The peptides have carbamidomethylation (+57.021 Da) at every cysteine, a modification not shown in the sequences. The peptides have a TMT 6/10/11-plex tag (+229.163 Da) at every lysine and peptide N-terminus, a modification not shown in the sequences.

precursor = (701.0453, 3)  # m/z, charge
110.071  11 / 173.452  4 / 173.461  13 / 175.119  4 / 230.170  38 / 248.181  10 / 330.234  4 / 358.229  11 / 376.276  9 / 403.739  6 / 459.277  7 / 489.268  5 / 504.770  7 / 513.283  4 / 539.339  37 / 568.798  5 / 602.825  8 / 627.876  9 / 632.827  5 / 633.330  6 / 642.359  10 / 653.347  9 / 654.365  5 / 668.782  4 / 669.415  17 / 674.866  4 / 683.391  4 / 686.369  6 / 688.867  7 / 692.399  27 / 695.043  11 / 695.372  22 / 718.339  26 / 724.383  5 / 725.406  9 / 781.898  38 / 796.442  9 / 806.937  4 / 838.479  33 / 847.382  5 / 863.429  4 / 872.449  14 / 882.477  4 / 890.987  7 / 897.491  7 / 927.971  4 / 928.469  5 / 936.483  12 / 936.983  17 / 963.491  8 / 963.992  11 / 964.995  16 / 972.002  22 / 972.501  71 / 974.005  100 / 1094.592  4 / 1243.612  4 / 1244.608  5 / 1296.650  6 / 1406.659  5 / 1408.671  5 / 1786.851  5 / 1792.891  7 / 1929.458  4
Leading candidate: QMNDEKTAADYK (confident)
PTMs: only the fixed ones; Molecular formula: C82[13C]12H152N19[15N]3O29S; Intensity explained: 41%; Bonds covered: 10 of 11; Source protein: Ubiquitin-like protein NEDD8 (NEDD8, Q15843); Measured neutral mass: 2100.114 Da; Order not fixed by the main ion series: N3-D4
Interpreted peaks: y1 376.28 | y2 539.34 | y3 654.37 | y4 725.41 | y5 796.44 | y6 897.49 | y7++ 627.88 | y8++ 692.40 | y10++ 806.94 | y11++ 872.45 | b1 358.23 | b2 489.27 | b4 718.34 | b5 847.38 | b6++ 602.83 | b7++ 653.35 | b8++ 688.87 | b9++ 724.38 | b10++ 781.90 | b11++ 863.43 | y8-H2O++ 683.39 | a1 330.23 | parent-H2O+++ 695.04 | parent-NH3+++ 695.37 | whole tag 230.17

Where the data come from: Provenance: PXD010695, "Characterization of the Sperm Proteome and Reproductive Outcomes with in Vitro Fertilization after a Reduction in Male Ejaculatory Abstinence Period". The biological material was derived from Homo sapiens. Recorded for this sample: material: sperm from semen; clinical group: normal. The sample was digested using trypsin. The instrument was Orbitrap Fusion, and the fragmentation method was HCD.